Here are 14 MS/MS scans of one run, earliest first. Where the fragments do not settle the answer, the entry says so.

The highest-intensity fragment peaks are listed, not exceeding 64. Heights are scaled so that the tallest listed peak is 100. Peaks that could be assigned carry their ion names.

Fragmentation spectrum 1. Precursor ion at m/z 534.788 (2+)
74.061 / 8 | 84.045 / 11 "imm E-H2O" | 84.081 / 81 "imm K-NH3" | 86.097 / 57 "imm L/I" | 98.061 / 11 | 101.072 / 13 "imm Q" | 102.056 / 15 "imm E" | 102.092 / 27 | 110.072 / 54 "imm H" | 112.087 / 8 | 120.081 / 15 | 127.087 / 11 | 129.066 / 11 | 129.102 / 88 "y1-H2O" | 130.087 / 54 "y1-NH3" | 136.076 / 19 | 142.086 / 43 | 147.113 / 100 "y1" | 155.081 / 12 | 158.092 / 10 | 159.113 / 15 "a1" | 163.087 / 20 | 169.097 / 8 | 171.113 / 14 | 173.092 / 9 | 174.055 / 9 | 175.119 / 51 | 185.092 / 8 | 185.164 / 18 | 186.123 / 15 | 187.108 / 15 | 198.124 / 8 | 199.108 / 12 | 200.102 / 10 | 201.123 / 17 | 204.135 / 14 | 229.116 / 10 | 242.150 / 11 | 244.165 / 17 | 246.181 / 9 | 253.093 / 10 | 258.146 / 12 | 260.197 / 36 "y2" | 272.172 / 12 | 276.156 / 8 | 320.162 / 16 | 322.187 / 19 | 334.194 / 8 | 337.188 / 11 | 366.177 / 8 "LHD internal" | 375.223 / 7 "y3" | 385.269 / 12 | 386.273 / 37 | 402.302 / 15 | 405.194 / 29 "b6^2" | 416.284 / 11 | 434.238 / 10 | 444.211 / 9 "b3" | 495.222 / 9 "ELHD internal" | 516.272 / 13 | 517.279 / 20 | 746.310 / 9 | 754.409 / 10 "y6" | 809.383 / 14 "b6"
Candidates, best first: {"K[+58.0055]QELHDLK": "more likely than not"}

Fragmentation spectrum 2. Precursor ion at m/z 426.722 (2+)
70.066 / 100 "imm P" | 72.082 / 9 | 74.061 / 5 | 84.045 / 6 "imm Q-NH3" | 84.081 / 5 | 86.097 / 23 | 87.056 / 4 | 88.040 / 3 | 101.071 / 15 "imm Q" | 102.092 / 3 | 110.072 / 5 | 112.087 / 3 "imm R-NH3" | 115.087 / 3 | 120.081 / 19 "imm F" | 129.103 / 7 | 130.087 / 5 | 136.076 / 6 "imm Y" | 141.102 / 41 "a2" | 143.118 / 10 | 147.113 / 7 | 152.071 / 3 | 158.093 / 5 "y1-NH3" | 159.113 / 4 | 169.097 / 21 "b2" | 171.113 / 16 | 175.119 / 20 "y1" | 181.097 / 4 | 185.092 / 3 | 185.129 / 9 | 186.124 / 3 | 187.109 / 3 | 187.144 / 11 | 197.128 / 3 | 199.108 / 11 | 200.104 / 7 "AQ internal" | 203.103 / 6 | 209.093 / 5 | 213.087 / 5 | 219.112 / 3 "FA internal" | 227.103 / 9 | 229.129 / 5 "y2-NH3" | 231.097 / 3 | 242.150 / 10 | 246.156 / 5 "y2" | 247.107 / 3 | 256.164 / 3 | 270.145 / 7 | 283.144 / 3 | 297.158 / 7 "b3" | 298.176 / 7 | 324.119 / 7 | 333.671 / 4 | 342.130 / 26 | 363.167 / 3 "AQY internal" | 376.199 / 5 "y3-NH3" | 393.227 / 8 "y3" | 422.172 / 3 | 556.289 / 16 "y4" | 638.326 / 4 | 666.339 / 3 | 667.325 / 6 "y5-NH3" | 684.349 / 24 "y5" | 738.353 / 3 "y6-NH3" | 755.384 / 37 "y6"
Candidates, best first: {"PAQYFAR": "almost certain"}
Molecular formula: C40H57N11O10; Matched intensity: 58%; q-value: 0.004

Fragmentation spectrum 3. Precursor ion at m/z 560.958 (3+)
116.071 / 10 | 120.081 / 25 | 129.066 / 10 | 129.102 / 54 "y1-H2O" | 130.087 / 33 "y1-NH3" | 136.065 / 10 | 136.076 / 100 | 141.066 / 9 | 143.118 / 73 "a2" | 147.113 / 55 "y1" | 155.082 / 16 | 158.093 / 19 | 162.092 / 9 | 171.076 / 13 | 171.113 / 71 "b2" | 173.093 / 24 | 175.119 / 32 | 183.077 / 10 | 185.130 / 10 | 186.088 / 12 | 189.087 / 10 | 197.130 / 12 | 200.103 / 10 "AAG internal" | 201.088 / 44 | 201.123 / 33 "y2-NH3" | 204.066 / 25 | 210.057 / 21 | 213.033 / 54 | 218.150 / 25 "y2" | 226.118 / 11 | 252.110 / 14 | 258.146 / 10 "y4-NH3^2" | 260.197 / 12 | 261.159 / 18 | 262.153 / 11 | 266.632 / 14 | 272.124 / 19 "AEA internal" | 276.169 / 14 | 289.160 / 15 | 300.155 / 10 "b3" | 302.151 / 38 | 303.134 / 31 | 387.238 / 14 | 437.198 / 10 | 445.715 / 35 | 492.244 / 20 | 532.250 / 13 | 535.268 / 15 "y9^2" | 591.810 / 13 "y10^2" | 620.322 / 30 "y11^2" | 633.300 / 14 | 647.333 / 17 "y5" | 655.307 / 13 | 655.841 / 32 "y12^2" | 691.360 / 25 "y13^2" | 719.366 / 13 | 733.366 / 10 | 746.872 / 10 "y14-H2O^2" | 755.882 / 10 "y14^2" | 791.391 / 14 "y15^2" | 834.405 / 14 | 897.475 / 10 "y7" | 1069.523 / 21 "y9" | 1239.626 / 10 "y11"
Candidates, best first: {"VAEAAGLGDHIDK[+58.0055]QAK": "more likely than not"}

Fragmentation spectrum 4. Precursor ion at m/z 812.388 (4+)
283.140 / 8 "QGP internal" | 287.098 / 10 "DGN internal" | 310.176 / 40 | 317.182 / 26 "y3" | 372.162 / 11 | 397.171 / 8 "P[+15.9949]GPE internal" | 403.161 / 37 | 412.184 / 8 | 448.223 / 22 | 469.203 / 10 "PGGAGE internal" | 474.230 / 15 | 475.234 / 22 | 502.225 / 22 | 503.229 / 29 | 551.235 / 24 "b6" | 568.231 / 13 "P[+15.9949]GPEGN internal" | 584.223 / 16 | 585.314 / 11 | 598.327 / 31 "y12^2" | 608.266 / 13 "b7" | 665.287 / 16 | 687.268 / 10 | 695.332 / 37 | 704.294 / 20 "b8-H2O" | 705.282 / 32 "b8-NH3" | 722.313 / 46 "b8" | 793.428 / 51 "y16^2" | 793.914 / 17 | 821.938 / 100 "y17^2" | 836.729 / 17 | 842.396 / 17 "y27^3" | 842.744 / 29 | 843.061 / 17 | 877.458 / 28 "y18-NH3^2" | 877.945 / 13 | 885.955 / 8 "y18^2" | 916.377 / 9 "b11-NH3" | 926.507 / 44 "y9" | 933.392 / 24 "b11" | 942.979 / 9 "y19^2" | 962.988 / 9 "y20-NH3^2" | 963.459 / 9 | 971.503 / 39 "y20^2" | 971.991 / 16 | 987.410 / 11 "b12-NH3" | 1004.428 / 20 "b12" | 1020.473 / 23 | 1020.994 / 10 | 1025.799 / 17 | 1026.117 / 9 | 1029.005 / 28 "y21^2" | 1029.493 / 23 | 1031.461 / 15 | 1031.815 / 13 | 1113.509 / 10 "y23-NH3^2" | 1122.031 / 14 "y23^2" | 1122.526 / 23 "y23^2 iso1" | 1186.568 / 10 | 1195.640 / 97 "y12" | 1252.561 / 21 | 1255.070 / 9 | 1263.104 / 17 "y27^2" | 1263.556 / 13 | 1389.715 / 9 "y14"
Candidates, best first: {"GPP[+15.9949]GPEGNPGGAGEDGNQGPVGHP[+15.9949]GVP[+15.9949]GRP[+15.9949]GIP[+15.9949]GK": "less likely"}

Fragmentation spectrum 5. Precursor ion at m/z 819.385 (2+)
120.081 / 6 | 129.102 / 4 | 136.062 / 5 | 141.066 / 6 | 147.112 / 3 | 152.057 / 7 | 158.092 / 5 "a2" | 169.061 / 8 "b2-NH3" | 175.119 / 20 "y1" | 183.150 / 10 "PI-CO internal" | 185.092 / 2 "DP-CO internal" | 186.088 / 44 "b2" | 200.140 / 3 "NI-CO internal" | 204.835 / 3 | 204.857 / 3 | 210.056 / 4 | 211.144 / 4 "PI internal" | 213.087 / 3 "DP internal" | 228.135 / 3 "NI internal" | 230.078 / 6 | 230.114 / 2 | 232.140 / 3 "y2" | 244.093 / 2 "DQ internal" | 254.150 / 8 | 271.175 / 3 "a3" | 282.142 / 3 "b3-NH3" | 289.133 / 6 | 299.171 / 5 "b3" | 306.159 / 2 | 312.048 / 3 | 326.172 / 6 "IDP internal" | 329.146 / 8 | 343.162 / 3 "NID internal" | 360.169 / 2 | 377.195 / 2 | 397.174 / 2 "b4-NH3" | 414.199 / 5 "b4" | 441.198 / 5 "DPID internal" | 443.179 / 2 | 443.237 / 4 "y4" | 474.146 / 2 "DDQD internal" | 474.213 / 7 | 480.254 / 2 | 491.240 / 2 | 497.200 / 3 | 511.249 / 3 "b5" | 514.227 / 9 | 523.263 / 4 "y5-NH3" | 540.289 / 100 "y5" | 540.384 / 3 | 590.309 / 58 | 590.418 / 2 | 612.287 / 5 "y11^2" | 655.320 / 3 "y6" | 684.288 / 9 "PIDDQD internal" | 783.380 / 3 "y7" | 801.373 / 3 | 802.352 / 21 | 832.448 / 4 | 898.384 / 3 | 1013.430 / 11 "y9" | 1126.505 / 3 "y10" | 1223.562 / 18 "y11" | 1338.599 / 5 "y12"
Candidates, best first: {"ANIDPIDDQDPPNGR via the M+1 peak": "almost certain"}
Molecular formula: C67H105N21O27; Matched intensity: 61%; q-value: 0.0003

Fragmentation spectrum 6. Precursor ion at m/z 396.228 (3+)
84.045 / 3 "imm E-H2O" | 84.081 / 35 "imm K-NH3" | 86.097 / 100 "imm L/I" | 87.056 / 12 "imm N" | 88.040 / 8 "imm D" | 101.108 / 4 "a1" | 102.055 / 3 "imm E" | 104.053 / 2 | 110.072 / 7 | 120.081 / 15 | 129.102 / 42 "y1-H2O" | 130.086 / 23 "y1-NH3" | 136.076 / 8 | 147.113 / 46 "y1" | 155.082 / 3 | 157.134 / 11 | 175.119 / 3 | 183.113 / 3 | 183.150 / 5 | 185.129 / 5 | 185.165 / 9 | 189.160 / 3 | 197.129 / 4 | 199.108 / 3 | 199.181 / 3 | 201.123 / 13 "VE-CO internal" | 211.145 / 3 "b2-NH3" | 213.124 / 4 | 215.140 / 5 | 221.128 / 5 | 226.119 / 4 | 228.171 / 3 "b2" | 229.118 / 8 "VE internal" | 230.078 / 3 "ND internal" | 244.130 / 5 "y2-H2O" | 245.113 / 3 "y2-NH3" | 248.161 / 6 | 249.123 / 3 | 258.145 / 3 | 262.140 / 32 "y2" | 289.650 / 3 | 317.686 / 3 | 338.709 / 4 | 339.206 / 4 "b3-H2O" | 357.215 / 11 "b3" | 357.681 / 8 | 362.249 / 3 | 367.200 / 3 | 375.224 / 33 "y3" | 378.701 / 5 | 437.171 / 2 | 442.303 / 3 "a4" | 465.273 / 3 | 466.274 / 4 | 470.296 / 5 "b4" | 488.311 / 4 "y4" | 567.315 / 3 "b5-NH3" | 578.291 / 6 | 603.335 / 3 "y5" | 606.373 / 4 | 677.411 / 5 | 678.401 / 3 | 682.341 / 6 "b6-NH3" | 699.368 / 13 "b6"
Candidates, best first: {"KVELNDILDK": "almost certain"}
Molecular formula: C52H91N13O18; Matched intensity: 72%; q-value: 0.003

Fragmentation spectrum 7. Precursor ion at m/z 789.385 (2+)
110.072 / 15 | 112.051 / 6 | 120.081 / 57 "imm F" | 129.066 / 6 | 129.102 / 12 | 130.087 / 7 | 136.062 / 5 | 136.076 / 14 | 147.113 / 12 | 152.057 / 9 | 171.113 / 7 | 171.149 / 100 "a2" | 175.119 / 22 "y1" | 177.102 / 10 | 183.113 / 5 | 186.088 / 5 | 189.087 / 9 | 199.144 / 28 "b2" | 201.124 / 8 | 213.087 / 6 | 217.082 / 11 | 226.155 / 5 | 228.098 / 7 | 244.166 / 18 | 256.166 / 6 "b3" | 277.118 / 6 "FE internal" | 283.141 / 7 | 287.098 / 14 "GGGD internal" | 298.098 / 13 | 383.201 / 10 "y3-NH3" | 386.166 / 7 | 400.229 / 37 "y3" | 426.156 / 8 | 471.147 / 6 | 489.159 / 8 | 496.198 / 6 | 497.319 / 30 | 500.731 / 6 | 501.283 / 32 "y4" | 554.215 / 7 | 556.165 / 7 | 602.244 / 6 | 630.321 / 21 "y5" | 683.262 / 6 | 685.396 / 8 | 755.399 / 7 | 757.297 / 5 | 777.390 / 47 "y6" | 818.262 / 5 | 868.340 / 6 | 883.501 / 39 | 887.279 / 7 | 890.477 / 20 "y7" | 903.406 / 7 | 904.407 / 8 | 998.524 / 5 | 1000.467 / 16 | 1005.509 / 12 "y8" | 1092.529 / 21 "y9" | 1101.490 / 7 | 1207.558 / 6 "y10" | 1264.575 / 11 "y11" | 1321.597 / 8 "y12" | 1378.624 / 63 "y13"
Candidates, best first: {"VVGGGDSDIFETPQR via the M+1 peak": "almost certain"}
Molecular formula: C67H105N19O25; Matched intensity: 55%; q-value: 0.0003

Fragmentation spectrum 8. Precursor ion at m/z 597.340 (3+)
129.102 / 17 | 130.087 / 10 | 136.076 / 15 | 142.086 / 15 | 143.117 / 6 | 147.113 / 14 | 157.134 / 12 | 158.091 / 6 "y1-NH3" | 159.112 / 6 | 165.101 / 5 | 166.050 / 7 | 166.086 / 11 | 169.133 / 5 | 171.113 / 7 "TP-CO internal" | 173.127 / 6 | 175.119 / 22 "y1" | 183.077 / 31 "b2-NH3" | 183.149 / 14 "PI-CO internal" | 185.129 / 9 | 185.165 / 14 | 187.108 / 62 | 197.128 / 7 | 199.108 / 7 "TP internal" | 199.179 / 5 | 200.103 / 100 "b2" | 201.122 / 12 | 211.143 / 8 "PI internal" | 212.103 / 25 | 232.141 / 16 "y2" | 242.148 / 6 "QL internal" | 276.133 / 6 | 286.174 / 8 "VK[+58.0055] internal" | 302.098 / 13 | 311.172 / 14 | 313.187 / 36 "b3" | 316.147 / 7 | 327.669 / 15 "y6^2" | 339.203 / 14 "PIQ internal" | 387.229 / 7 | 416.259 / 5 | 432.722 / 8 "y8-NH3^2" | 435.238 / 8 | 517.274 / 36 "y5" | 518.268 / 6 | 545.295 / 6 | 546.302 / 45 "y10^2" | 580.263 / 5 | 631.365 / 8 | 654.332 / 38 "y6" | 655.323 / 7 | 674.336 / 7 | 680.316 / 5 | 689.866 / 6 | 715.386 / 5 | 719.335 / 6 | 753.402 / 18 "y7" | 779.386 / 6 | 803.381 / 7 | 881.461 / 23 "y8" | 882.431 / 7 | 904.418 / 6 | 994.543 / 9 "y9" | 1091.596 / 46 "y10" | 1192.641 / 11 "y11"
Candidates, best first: {"AQLVK[+58.0055]TPIQVHGVEGR": "more likely than not"}

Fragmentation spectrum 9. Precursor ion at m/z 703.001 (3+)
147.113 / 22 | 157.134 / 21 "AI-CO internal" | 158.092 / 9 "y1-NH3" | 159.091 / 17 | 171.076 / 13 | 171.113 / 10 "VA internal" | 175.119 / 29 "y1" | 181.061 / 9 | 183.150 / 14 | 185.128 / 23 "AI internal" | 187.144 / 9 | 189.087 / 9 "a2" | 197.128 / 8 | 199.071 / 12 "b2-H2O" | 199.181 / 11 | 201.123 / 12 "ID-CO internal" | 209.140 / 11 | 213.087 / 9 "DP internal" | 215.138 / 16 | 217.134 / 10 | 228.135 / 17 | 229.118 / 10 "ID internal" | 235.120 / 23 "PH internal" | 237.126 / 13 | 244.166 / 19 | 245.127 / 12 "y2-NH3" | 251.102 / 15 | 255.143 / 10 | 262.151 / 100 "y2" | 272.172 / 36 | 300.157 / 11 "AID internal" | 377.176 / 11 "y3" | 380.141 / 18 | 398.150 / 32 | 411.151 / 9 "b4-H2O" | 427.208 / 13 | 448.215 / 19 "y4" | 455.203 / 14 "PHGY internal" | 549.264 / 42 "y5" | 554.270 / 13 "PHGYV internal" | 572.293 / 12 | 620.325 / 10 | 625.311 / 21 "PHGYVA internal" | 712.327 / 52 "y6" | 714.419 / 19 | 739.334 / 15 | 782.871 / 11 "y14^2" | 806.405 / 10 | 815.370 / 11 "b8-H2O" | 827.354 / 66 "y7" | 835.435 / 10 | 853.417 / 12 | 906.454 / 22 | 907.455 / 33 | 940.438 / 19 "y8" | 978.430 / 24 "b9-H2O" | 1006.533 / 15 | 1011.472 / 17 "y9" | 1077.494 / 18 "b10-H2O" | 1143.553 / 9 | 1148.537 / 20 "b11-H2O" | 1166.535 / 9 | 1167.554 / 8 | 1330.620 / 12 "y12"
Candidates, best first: {"ESDPIPHGYVAIDYTADSR via the M+1 peak": "almost certain"}
Molecular formula: C92H136N24O33; Matched intensity: 57%; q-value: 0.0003

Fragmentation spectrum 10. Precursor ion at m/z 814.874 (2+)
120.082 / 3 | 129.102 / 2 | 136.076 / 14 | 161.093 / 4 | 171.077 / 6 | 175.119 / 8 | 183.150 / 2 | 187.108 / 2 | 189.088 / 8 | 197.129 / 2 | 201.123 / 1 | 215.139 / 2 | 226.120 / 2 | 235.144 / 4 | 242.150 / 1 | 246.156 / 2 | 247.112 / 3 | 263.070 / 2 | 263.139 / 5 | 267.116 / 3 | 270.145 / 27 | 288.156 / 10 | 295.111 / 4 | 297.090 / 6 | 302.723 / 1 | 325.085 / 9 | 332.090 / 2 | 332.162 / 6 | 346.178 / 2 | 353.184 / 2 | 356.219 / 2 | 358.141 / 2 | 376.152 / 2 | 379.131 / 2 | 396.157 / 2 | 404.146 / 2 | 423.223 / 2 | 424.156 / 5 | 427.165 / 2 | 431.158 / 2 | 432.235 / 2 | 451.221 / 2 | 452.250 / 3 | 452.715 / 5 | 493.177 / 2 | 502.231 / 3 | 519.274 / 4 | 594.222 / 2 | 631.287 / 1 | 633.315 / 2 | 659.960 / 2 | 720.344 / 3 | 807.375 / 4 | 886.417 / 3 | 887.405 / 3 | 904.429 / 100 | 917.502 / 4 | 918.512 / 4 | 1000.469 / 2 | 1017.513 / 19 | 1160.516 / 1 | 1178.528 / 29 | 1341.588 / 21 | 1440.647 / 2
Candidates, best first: unidentified

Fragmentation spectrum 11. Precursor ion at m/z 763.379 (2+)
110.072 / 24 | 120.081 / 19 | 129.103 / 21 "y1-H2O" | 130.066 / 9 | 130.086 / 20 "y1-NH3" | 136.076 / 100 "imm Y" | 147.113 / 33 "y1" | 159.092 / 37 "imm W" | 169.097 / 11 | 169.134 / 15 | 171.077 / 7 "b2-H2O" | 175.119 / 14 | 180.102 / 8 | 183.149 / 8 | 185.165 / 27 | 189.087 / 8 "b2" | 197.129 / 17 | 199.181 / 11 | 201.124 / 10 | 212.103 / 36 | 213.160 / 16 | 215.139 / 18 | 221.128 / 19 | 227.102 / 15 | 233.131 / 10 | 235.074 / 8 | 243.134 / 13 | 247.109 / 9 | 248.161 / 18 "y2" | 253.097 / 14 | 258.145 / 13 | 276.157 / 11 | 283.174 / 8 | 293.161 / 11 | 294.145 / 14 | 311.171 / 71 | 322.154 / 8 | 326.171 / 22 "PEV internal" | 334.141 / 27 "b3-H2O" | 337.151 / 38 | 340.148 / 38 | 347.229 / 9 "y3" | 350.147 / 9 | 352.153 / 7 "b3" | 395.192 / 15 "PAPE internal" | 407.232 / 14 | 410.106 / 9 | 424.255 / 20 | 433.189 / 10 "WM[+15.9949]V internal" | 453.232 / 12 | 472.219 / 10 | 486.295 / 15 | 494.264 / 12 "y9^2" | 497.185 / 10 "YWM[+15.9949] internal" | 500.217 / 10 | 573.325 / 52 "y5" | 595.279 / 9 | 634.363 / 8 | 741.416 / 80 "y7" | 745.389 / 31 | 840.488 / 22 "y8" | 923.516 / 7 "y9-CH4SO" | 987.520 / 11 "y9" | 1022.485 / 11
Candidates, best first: {"STYWM[+15.9949]VPAPEVTK via the M+1 peak": "almost certain"}
Molecular formula: C70H105N15O21S; Matched intensity: 43%; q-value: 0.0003

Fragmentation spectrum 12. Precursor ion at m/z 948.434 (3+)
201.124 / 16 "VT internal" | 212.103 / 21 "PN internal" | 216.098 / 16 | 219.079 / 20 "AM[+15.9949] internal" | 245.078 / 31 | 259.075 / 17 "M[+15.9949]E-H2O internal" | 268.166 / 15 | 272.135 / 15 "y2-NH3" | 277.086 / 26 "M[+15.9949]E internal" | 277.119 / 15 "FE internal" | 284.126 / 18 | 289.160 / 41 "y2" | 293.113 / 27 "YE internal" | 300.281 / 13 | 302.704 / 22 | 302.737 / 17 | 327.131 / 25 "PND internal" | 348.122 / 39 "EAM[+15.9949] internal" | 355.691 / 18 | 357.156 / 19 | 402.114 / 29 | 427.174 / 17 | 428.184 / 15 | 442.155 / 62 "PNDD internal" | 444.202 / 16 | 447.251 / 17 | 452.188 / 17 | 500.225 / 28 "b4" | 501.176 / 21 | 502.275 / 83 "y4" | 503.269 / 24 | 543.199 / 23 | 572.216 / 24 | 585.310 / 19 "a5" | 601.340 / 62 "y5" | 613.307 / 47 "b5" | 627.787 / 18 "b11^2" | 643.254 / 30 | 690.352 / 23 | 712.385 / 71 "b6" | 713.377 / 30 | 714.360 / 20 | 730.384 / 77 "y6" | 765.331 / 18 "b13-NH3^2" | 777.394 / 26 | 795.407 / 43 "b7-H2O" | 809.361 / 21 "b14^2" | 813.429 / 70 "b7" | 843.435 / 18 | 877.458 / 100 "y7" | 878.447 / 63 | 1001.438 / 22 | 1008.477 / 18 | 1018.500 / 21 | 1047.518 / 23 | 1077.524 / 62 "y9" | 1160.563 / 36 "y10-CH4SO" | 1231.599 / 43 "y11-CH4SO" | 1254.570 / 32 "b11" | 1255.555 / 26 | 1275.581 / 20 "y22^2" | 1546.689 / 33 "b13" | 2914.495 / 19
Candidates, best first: {"YQAHLVTPNDDYEAM[+15.9949]EAFEVNVNR via the M+2 peak": "almost certain"}
Molecular formula: C123H181N33O43S; Matched intensity: 63%; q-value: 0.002

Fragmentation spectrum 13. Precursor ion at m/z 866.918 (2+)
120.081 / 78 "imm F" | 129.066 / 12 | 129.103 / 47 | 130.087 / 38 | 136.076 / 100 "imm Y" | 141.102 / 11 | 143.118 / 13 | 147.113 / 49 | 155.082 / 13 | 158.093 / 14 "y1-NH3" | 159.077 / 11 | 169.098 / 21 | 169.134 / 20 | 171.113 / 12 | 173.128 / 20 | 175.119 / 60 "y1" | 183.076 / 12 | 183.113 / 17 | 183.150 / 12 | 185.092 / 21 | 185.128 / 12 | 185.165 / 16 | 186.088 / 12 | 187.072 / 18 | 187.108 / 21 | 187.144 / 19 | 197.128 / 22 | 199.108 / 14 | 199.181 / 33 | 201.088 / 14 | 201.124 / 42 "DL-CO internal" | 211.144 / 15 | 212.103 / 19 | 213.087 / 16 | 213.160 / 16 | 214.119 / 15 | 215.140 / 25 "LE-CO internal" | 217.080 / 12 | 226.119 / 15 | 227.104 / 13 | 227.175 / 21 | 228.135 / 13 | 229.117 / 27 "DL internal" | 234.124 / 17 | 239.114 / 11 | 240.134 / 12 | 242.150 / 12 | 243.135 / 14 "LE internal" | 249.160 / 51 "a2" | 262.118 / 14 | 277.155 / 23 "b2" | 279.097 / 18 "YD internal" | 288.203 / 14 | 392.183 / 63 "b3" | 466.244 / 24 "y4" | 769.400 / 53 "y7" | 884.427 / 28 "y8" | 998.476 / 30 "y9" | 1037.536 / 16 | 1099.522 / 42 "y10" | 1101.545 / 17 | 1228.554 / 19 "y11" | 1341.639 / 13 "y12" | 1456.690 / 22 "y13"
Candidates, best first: {"LYDLETNN[+0.9840]GFVGSFR": "almost certain"}
Molecular formula: C78H113N19O26; Matched intensity: 49%; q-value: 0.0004

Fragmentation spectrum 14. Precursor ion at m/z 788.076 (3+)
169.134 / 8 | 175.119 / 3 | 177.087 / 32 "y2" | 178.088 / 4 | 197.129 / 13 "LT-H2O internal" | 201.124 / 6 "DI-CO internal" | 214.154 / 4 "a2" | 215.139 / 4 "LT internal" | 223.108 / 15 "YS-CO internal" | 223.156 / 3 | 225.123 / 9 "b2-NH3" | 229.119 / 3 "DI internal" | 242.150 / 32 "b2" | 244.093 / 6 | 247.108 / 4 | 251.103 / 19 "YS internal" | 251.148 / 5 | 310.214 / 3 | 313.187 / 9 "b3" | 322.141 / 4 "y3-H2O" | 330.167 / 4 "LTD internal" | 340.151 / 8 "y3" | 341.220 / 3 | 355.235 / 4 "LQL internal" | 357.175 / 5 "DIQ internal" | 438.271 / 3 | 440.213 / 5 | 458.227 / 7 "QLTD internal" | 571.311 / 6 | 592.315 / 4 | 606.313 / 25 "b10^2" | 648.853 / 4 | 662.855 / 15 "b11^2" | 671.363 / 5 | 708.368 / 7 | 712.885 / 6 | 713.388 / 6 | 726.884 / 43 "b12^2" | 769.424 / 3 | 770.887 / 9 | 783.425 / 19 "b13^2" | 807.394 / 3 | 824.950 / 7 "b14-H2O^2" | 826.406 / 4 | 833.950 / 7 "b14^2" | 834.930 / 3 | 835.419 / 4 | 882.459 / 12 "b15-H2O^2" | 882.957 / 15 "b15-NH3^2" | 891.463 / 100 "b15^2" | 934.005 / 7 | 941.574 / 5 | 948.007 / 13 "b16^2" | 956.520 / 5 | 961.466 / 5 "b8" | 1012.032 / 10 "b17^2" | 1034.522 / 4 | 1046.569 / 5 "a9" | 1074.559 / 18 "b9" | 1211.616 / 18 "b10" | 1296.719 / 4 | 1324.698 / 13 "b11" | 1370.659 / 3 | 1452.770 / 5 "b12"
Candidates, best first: {"LQAVDDRYIHLQLTDIQYSA": "almost certain"}
Molecular formula: C105H164N28O34; Matched intensity: 78%; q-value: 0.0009

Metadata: The study's record names Caenorhabditis elegans and Homo sapiens. The digesting enzyme was trypsin. The instrument in this experiment was Q Exactive HF; ions were fragmented by HCD.